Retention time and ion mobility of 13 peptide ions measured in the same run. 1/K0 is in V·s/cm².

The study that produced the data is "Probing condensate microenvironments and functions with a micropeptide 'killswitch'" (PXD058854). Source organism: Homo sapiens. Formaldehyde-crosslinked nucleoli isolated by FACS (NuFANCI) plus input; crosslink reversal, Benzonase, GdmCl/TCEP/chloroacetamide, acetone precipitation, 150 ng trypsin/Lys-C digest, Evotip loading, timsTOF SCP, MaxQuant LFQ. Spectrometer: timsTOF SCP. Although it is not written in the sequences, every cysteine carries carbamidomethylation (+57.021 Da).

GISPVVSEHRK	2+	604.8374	13.1	0.942
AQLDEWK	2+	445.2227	21.9	0.785
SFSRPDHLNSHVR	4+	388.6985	14.1	0.712
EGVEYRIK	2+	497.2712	16.8	0.855
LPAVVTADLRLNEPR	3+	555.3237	39.7	0.835
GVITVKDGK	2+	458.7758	13.5	0.823
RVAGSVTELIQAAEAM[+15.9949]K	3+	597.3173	41.1	0.880
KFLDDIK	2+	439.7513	23.6	0.807
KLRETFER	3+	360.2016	12.6	0.692
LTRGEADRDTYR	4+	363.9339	11.3	0.715
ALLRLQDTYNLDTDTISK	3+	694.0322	40.0	0.890
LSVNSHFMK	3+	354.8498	22.9	0.653
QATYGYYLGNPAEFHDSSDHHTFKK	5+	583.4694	28.8	0.865